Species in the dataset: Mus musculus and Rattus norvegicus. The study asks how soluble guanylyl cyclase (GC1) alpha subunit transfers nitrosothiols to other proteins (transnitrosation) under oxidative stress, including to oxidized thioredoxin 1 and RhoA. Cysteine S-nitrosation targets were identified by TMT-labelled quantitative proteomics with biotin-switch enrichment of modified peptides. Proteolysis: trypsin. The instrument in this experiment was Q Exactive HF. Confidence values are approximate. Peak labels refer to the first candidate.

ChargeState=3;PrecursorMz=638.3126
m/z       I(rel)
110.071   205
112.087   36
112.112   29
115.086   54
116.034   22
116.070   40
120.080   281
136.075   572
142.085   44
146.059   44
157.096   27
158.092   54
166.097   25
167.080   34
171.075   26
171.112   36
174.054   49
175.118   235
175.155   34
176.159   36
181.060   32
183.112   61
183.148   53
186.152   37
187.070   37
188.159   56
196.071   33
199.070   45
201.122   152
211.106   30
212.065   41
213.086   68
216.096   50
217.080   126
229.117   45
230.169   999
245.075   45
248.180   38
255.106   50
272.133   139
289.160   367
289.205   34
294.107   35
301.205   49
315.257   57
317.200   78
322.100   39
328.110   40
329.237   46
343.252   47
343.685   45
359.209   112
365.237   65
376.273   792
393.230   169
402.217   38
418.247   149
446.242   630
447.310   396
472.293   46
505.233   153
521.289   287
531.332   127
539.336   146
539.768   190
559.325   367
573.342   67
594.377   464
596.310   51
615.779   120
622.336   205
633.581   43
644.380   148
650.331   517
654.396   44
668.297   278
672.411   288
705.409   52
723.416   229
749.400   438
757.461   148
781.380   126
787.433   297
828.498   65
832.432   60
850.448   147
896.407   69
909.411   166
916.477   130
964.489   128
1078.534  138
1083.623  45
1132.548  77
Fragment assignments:
ion	m/z
y(1) +R	175.118
y(2) +N	289.160
y(4) +TD	505.233
y(5) +Y	668.297
y(6) +L	781.380
y(7) +D	896.407
b(1) +[TMT6plex]-S	317.200
b(2) +E	446.242
b(3) +I	559.325
b(4) +L	672.411
b(5) +D	787.433
b(6) +E	916.477
b(8) +TD	1132.548
y(1)-NH3	158.092
y(2)-NH3	272.133
b(4)-H2O	654.396
a(1)	289.205
a(2)	418.247
a(3)	531.332
immonium R-NH3	112.087
immonium Y	136.075
cleaved tag	230.169
Interpretation: [TMT6plex]-SEILDETDLYTDNR
Match probability: 0.99
Modifications: a TMT 6/10/11-plex tag on the N-terminus
Chemical formula: C78[13C]4H130N19[15N]O32
Monoisotopic mass: 1911.9265 Da
Precursor error: -5.5 ppm
Intensity explained: 40%
Bond coverage: 12 of 13
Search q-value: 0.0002
Apparently also in the isolation window: [TMT6plex]-YQEVTNNLEFAK[TMT6plex]/3 at m/z 638.68, with y(1) 376.273, y(2) 447.310, b(2) 521.289, y(3) 594.377, b(3) 650.331, y(4) 723.416, b(4) 749.400, b(5) 850.448, b(6) 964.489, b(7) 1078.534